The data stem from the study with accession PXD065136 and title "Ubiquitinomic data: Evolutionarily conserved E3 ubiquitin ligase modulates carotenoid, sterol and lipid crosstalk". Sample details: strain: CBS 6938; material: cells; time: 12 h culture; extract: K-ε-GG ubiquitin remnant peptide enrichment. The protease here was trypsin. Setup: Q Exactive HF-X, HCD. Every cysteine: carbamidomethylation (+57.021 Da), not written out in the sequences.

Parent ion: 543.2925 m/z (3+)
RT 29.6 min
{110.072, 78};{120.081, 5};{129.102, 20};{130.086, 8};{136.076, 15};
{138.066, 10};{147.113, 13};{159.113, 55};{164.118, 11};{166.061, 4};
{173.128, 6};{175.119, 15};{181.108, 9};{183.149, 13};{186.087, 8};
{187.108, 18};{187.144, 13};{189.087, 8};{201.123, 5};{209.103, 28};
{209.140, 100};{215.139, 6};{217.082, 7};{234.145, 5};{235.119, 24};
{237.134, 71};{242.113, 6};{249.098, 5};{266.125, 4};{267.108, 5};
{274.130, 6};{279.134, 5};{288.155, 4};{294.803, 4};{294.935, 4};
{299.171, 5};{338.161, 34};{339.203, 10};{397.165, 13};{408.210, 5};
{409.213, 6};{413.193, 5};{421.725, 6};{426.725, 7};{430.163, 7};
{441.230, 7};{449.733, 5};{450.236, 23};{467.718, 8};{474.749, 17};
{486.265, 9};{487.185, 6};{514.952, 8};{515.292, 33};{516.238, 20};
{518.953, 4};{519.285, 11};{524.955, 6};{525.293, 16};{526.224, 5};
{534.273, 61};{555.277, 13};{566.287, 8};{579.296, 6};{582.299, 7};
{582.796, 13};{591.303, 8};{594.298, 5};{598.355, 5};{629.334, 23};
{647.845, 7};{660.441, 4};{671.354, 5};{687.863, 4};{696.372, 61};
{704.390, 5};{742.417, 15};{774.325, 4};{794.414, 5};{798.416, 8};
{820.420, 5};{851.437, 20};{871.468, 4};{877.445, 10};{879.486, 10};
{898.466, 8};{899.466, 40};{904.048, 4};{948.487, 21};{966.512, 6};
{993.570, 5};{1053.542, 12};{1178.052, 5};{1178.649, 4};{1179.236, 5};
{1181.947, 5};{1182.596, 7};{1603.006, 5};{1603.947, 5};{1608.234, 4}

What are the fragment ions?
| m/z | ion |
|---|---|
| 110.072 | immonium H |
| 175.119 | y1 |
| 209.140 | a2 |
| 237.134 | b2 |
| 339.203 | PLQ internal |
| 474.749 | y9-H2O^2 |
| 515.292 | y5 |
| 582.299 | y11-H2O^2 |
| 582.796 | y11-NH3^2 |
| 591.303 | y11^2 |
| 629.334 | y6 |
| 647.845 | y12^2 |
| 687.863 | y13-NH3^2 |
| 696.372 | y13^2 |
| 742.417 | y7 |
| 879.486 | y8 |
| 966.512 | y9 |
| 1053.542 | y10 |

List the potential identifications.
HVPLQSSHLNPATAR
Match confidence: 0.99
Probable co-eluting peptide: HPGSLANSFR, 2+, precursor 543.28. Ions: b2 235.119, y5 594.298, y7 794.414, y8 851.437, y9 948.487